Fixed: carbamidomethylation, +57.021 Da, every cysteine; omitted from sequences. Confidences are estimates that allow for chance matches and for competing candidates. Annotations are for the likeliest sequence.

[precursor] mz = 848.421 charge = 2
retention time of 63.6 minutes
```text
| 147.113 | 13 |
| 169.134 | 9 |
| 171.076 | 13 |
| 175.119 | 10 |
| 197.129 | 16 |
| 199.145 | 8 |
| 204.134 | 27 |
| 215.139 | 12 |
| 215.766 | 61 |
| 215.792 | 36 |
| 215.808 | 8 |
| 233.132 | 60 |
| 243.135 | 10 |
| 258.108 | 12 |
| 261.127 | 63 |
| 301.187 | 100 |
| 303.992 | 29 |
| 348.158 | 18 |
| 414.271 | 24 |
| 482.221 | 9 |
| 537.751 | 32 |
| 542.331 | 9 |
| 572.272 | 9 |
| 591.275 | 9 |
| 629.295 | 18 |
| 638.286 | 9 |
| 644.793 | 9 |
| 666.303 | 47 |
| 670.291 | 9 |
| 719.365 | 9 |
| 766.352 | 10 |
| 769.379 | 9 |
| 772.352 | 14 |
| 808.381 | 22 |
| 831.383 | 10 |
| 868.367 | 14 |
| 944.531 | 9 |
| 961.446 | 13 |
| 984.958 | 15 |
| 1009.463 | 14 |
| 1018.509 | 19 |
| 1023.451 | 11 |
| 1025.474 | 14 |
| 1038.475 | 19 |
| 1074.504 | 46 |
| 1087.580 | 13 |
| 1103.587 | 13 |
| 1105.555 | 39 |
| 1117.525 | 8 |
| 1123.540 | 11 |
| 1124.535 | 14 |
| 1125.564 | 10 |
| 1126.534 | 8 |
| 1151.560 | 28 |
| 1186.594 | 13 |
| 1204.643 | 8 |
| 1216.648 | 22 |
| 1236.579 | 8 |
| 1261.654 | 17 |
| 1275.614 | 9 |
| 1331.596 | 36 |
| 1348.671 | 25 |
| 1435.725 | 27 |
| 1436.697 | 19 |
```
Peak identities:
y3	301.19
b2	261.13
a2	233.13
y10	1105.56
y2	204.13
y14	1435.73
y13	1348.67
y4	414.27
b3	348.16
y12	1261.65
b2-64	197.13
y1	147.11
y11-18	1186.59
b6	591.28
y11	1204.64
Likeliest peptide: M(+15.99)LSSGVCTSTIQ(+0.98)LPGK
Conf.: low
Measured neutral mass: 1694.827 Da

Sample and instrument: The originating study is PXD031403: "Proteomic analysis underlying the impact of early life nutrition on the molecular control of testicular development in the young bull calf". Derived from Bos taurus. Experimental condition: material: testes parenchyma. The peptides come from proteins digested with trypsin. Instrument: Q Exactive; fragmentation: HCD.